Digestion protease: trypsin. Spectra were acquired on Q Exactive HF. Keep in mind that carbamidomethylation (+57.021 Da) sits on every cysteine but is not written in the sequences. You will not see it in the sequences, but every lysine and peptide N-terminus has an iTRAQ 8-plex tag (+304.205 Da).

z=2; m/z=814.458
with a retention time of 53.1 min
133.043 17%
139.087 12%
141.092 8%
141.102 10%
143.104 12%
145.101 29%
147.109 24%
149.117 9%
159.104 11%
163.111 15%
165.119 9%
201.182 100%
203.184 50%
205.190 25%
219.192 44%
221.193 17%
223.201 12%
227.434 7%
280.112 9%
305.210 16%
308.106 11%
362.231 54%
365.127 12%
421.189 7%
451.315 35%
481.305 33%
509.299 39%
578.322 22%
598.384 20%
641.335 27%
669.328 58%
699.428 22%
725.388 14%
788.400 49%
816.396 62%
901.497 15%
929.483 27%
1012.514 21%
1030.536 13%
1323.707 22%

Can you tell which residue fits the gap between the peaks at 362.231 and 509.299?
The gap amounts to 147.068; the matching residue is phenylalanine (F) at residue mass 147.068.

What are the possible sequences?
GFCFITFK (0.99)

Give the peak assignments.
| m/z | ion |
|---|---|
| 133.043 | Imm-C(cam) |
| 280.112 | FC-28 internal |
| 305.210 | tag ion |
| 308.106 | FC internal |
| 362.231 | b1 |
| 421.189 | CFI internal |
| 451.315 | y1 |
| 481.305 | a2 |
| 509.299 | b2 |
| 598.384 | y2 |
| 641.335 | a3 |
| 669.328 | b3 |
| 699.428 | y3 |
| 788.400 | a4 |
| 816.396 | b4 |
| 929.483 | b5 |
| 1012.514 | b6-18 |
| 1030.536 | b6 |

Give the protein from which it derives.
Heterogeneous nuclear ribonucleoprotein D0 (A0A8C2PE62), residues 286 to 293 (other genes whose proteins hold it: 3).

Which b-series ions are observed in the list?
b1, b2, b3, b4, b5 and b6.

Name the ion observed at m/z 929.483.
m/z 929.483 represents b5, namely the first 5 residues (GFCFI), charge 1+.

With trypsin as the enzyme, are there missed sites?
No missed cleavages.